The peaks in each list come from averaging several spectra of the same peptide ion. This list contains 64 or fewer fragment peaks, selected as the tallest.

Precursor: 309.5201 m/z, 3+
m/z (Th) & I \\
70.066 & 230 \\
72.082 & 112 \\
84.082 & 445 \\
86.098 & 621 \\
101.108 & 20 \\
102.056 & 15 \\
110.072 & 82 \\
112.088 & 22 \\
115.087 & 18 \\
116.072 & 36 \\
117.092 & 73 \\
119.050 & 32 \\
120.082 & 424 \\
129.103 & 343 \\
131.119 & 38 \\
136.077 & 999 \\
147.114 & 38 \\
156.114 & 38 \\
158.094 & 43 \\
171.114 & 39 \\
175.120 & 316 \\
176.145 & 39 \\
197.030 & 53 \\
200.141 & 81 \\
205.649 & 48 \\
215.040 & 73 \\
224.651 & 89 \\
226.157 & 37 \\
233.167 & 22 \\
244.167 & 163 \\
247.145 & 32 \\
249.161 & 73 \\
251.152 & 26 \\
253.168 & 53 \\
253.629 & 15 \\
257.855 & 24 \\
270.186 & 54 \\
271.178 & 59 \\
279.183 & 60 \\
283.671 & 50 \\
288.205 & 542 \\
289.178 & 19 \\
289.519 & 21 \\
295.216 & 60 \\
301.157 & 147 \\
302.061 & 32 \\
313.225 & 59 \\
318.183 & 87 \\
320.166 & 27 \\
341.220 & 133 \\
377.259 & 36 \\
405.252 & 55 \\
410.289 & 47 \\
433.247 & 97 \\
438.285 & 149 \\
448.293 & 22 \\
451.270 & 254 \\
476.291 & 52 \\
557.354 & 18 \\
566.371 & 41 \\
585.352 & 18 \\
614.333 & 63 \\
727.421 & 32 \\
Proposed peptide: AKLYYLR [99%]
PTMs: none | Molecular formula: C45H71N11O10 | Calculated monoisotopic mass: 925.5385 Da | Explained intensity: 53% | Protein match: Large ribosomal subunit protein bL19 (rplS, P0A7K6) | Residues: 95-101 | Species: Escherichia coli | Stretches of unproven order: A1-K2
Annotation:
  84.082 imm. K-NH3
  86.098 imm. L/I
  101.108 imm. K
  112.088 imm. R-NH3
  136.077 imm. Y
  158.094 y1-NH3
  175.120 y1
  200.141 b2
  271.178 y2-NH3
  288.205 y2
  295.216 b3-H2O
  313.225 b3
  405.252 internal KLY
  448.293 a4
  451.270 y3
  476.291 b4
  614.333 y4
  727.421 y5

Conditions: Sample species: Escherichia coli. Note that fragmentation was by HCD.